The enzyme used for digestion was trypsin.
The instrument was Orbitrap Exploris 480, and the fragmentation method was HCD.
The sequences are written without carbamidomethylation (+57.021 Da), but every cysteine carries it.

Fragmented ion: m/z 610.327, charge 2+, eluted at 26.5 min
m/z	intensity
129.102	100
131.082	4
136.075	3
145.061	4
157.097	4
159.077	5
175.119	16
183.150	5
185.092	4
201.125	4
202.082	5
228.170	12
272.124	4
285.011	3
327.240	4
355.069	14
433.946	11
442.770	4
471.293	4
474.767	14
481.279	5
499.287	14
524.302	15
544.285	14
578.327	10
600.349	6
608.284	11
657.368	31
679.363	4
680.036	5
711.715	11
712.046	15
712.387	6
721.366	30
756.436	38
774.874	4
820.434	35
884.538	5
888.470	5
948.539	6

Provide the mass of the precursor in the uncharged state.
M = (m/z − 1.00728) × 2 = 1218.639 Da.

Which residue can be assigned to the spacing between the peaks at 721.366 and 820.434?
Here the gap is 99.068, a match for valine (V) with its residue mass of 99.068.

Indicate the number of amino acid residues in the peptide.
It has 11 residues.

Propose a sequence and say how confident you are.
1) GDVKVIM(ox)ATNR - secure, 99%

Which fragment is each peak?
175.12 y1 | 608.28 y5 | 721.37 y6 | 820.43 y7 | 474.77 y8++ | 524.30 y9++ | 272.12 b3 | 499.29 b5 | 544.29 y5-CH4SO | 657.37 y6-CH4SO | 756.44 y7-CH4SO | 442.77 y8-CH4SO++ | 481.28 b5-H2O | 145.06 a2 | 471.29 a5 | 578.33 precursor-CH4SO++ | 327.24 VKV internal